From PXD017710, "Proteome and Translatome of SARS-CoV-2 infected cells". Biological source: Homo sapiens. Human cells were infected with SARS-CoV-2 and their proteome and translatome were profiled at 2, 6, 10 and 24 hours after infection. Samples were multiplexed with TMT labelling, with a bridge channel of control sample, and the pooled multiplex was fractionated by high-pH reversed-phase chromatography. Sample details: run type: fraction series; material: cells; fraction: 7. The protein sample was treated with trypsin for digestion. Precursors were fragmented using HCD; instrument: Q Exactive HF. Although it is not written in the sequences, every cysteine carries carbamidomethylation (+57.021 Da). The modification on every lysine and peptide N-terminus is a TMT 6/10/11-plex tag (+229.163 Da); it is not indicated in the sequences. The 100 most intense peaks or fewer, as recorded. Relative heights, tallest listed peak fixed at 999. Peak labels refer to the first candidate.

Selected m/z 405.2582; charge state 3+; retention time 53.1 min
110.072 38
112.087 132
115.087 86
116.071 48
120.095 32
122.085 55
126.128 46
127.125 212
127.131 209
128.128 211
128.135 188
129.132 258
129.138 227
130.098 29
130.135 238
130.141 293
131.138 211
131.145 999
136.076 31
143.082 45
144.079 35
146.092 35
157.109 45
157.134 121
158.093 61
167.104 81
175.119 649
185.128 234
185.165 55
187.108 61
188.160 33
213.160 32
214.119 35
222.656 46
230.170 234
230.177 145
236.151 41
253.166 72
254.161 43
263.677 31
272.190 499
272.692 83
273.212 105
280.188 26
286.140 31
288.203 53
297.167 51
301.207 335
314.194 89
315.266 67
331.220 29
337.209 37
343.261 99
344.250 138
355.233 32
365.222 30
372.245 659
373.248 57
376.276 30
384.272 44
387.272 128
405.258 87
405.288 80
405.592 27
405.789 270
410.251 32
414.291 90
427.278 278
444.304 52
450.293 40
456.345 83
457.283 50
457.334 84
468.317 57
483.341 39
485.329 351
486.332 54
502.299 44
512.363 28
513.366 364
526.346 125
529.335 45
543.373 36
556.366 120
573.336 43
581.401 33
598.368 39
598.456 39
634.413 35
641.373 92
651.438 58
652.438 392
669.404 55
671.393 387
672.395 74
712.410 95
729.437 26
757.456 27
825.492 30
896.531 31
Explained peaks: 175.119: y1, 331.220: y2, 444.304: y3, 222.656: y3 2+, 543.373: y4, 272.190: y4 2+, 729.437: y6, 365.222: y6 2+, 457.283: y8 2+, 301.207: b1, 372.245: b2, 485.329: b3, 556.366: b4, 671.393: b5, 157.109: y1-H2O, 158.093: y1-NH3, 314.194: y2-NH3, 427.278: y3-NH3, 526.346: y4-NH3, 263.677: y4-NH3 2+, 641.373: y5-NH3, 712.410: y6-NH3, 825.492: y7-NH3, 896.531: y8-NH3, 273.212: a1, 344.250: a2, 457.334: a3, 405.258: precursor 3+, 157.134: internal-AL-CO, 185.128: internal-AL, 185.165: internal-VL-CO, 213.160: internal-VL, 286.140: internal-ADV, 112.087: imm(R-NH3), 230.170: whole tag, 126.128: reporter, 127.125: reporter, 127.131: reporter, 128.128: reporter, 128.135: reporter, 129.132: reporter, 129.138: reporter, 130.135: reporter, 130.141: reporter, 131.138: reporter, 131.145: reporter, 272.692: y4 2+ M+1, 373.248: b2 M+1, 405.592: precursor 3+ M+1, 486.332: b3 M+1, 672.395: b5 M+1
ID: AALADVLRR
Estimated confidence: 0.99
Mods: only the fixed ones
Formula: C50[13C]4H97N16[15N]O14
Monoisotopic mass: 1212.7505 Da
Precursor error: +1.8 ppm
Matched intensity: 72%
Cleavages seen: 8 of 8
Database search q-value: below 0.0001
Protein match: Echinoderm microtubule-associated protein-like 4 (EML4, Q9HC35)
Protein positions: 43-51
Protein's organism: Homo sapiens
Measured neutral mass: 1212.753 Da
Order taken from the database: none